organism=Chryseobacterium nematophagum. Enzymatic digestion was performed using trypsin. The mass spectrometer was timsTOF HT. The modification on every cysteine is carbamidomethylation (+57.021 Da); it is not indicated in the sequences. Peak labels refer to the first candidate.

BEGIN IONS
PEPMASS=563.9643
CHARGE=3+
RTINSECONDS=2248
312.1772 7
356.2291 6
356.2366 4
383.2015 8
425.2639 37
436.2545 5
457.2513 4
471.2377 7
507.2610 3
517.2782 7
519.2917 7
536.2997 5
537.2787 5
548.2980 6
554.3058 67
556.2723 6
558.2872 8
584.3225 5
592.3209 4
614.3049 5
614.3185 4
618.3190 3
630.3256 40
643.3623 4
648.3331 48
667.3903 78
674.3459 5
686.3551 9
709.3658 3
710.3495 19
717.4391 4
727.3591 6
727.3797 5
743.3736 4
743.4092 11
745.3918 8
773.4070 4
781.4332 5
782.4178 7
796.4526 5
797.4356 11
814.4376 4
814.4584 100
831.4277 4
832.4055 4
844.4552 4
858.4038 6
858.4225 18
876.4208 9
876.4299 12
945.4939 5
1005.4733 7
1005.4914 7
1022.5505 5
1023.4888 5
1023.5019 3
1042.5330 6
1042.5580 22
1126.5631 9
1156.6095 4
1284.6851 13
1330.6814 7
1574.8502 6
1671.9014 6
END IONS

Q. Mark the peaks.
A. y2+ = 312.1772; y3+ = 425.2639; y4+ = 554.3058; y5+ = 667.3903; y6+ = 814.4584; y7+ = 945.4939; y8+ = 1042.5580; y9+ = 1156.6095; y10+ = 1284.6851; b5+ = 648.3331; b6+ = 745.3918; b7+ = 876.4299; b8+ = 1023.5019; y4-H2O+ = 536.2997; y4-NH3+ = 537.2787; y6-H2O+ = 796.4526; y6-NH3+ = 797.4356; b5-H2O+ = 630.3256; b6-H2O+ = 727.3797; b7-H2O+ = 858.4225; b8-H2O+ = 1005.4914; p-NH3+++ = 558.2872; internal-IKN = 356.2291; internal-KNPM = 471.2377; internal-YIKN = 519.2917

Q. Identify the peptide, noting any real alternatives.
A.
#1 EYIKNPMFIEIHR (prob. 99%)

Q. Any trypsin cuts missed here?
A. 1; cleavage was missed after K4.

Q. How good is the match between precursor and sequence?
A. Expected m/z 563.9642; deviation +0.1 ppm.

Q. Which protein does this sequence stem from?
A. Gfo/Idh/MocA family oxidoreductase (D1632_12920, A0A3M7L8P5), residues 131 to 143.

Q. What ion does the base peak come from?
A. Assignment for m/z 814.4584: y6+, i.e. the last 6 residues (FIEIHR), charge 1+.